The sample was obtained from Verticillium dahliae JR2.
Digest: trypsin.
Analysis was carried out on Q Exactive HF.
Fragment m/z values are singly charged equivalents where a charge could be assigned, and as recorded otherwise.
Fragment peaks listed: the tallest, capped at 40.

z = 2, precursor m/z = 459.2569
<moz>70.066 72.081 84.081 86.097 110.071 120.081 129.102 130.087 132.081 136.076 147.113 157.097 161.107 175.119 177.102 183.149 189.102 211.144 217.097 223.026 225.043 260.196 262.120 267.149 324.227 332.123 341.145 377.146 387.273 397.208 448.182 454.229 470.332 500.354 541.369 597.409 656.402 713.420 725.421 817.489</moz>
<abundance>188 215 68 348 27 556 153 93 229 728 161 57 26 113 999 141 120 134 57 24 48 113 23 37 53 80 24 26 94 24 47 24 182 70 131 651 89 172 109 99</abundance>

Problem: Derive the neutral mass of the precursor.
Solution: Neutral mass = 2 × (m/z − 1.00728) = 916.499 Da.

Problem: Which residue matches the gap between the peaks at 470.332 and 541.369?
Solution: Peak-to-peak difference 71.037; matches alanine (A), residue mass 71.037.

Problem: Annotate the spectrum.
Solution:
147.113 → y1
260.196 → y2
470.332 → y4
541.369 → y5
656.402 → y6
713.420 → y7
262.120 → b2
377.146 → b3
448.182 → b4
129.102 → y1-H2O
130.087 → y1-NH3
177.102 → a1
183.149 → PL-CO internal
211.144 → PL internal
324.227 → PLI internal
341.145 → GDAP internal
397.208 → DAPL internal
70.066 → P immonium
84.081 → K-NH3 immonium
86.097 → L/I immonium
120.081 → F immonium

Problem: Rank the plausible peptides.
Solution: [Carbamidomethyl]-FGDAPLIK
Estimated probability: 0.85

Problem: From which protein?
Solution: UTP--glucose-1-phosphate uridylyltransferase (VDGE_03025, A0A444RQJ9), residues 511 to 518 (not unique: other genes encoding it, 1).